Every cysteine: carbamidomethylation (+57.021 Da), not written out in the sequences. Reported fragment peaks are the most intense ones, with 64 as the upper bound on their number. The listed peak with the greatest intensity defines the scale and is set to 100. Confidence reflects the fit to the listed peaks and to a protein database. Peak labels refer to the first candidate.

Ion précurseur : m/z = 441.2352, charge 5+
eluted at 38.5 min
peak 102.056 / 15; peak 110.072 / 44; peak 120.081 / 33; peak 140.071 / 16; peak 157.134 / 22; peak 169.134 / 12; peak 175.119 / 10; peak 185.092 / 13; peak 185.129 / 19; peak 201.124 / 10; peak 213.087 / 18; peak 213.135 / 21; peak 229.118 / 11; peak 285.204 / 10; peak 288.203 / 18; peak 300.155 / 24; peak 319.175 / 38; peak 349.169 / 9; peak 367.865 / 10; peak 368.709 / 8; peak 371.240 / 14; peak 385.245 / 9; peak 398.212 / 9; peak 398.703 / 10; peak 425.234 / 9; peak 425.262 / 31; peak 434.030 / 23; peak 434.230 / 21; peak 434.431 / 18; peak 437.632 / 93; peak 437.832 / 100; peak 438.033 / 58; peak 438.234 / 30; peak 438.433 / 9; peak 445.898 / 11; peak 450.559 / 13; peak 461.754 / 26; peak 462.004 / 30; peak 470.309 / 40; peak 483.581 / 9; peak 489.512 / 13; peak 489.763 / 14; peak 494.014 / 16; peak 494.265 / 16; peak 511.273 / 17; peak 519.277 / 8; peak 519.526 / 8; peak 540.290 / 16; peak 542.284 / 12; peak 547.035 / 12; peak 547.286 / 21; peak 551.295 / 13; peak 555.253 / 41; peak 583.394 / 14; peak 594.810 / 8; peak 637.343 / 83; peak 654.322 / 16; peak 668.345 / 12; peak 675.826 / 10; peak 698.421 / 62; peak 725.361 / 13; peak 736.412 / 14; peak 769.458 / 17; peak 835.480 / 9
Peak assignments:
E immonium: 102.056
H immonium: 110.072
F immonium: 120.081
y1+: 175.119
int EV-CO: 201.124
b2-NH3+: 213.087
y3++: 213.135
int EV: 229.118
y2+: 288.203
y5++: 319.175
y9+++: 367.865
y6++: 368.709
b8-H2O++: 425.234
y3+: 425.262
parent-H2O^5: 437.632
parent-NH3^5: 437.832
parent-NH3^5 iso1: 438.033
parent-NH3^5 iso2: 438.234
parent-NH3^5 iso3: 438.433
y11+++: 445.898
y13+++: 511.273
y4+: 540.290
b10-H2O++: 542.284
parent++++: 551.295
b5-NH3+: 555.253
y10++: 594.810
y5+: 637.343
b6-NH3+: 654.322
y11++: 668.345
b12-NH3++: 675.826
b13-NH3++: 725.361
y6+: 736.412
y7+: 835.480
Possible sequences:
  QTEGRVPVFSHEVVPDHLR (prob. 99%)
Modifications: none | Error: +2.5 ppm | Cleavages seen: 11 of 18 | Protein: Mediator of RNA polymerase II transcription subunit 8 (MED8, Q96G25) | Location: 92-110 | Protein's organism: Homo sapiens | Precursor neutral mass: 2201.140 Da | Order not fixed by the main ion series: Q1-V6, P7-V8, H11-E12

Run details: Organism of origin: Homo sapiens. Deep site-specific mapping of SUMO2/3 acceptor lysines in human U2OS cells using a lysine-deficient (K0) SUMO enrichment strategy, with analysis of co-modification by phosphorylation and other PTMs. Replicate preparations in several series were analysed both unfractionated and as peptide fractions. Experimental condition: strain: U2OS; material: cells; method: Q Exactive HF; fraction: F4. Proteins were cut into peptides with trypsin. Fragmentation was done with HCD.